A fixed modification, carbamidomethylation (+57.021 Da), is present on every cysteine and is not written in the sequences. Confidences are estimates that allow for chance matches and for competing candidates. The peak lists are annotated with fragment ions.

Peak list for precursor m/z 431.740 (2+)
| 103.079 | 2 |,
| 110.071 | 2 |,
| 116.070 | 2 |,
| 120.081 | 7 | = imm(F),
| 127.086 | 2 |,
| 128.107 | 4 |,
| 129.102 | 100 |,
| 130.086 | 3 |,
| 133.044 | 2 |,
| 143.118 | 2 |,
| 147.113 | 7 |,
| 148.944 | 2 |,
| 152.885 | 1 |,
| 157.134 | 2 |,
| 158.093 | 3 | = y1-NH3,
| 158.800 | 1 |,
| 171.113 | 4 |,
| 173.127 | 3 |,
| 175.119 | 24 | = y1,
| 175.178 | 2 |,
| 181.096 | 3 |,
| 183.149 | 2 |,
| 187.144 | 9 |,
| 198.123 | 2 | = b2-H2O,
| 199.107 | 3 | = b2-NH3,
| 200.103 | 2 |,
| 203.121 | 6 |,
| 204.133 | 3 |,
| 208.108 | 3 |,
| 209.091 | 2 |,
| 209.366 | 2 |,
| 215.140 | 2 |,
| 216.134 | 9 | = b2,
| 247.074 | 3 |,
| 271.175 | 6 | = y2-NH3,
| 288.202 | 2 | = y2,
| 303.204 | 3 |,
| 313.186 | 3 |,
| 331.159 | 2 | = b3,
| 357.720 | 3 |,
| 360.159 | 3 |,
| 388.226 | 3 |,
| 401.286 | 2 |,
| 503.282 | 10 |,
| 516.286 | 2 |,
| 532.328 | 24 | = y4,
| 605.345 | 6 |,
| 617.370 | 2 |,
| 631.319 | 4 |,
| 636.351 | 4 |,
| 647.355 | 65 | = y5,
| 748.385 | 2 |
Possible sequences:
1) KSDFPLR (confidence 85%)
Modifications: none | Calculated monoisotopic mass: 861.4709 Da | Cleavages seen: 4 of 6 | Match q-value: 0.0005 | Species: Homo sapiens | Neutral mass: 861.465 Da

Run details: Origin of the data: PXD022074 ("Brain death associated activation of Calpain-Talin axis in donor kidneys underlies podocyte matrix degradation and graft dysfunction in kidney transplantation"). Species: Homo sapiens. The sample: run type: fraction series; material: kidney cortex biopsy, pooled; fraction: gel slice 05. Digest: trypsin. MS/MS acquired on Q Exactive HF.